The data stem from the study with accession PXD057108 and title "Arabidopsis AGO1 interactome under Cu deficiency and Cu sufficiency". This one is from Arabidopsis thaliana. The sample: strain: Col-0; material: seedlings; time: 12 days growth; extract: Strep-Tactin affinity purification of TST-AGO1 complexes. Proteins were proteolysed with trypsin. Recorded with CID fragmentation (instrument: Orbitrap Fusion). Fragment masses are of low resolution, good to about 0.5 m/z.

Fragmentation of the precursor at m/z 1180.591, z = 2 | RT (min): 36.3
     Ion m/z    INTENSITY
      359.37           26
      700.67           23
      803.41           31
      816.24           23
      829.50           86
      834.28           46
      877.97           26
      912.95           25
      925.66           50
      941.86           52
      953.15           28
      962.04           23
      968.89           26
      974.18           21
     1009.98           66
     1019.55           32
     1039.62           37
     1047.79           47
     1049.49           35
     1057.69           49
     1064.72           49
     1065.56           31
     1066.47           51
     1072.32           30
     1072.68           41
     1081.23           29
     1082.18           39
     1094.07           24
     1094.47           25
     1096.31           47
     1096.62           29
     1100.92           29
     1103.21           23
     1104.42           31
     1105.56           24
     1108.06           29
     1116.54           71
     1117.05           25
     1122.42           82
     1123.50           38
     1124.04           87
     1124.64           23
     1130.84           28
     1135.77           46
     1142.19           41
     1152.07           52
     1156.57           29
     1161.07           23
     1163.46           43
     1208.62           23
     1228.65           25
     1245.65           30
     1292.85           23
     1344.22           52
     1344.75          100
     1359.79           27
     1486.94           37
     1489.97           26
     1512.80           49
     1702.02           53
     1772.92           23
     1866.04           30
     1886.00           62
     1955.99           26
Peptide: NMLTAQGREDQNQNTAISIQK, probability 90%
Formula: C95H162N32O36S
Bonds covered: 7 of 20
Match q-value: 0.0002
Measured neutral mass: 2359.167 Da
Order taken from the database: M2-L3, T4-Q6, G7-E9, D10-Q13, N14-A16, S18-K21
Fragment matches: 359.37 -> b3 | 1116.54 -> y10 or b10 | 1124.04 -> y20^2 | 1359.79 -> y12 | 1486.94 -> b13 | 1702.02 -> y15 | 1772.92 -> b16 | 1886.00 -> b17 | 1955.99 -> b18-NH3